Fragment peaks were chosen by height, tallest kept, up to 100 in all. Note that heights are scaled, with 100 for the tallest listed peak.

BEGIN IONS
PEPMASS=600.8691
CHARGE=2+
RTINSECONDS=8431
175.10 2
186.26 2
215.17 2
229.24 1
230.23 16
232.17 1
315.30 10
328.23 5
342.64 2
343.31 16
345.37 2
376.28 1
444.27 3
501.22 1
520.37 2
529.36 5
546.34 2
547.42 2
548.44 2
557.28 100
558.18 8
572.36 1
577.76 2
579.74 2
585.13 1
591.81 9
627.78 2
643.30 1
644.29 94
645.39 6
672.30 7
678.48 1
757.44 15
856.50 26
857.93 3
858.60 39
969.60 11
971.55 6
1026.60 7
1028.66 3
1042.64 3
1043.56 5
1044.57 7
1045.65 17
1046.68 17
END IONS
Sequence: [+229.1629]-IWDIVLGR
Certainty: 0.99
Runners-up: none found
Molecular formula: C54[13C]4H94N13[15N]O13 | Calculated monoisotopic mass: 1199.7229 Da | Precursor mass error: +0.6 ppm | Share of listed intensity explained: 78% | From protein: Notchless protein (PAPYR_284, A0ABQ8UX47) | Residues: 239-246 | Measured neutral mass: 1199.724 Da | Residues the ladder does not order: none
Assignments: 175.10 is y1; 215.17 is y2-NH3; 232.17 is y2; 315.30 is a1; 328.23 is y3-NH3; 343.31 is b1; 444.27 is y4; 529.36 is b2; 557.28 is y5; 558.18 is y5 M+1; 591.81 is precursor-H2O^2; 644.29 is b3; 645.39 is b3 M+1; 672.30 is y6; 757.44 is b4; 856.50 is b5; 858.60 is y7; 969.60 is b6; 1026.60 is b7

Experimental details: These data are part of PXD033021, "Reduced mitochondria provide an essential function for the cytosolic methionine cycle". This sample is of Paratrimastix pyriformis origin. Experimental condition: material: cells; tmt channels: differential centrifugation subcellular fractions (LOPIT). Proteins were subjected to digestion with trypsin. Instrument and fragmentation method: Orbitrap Fusion, CID. Fragment m/z values are accurate only to about 0.5.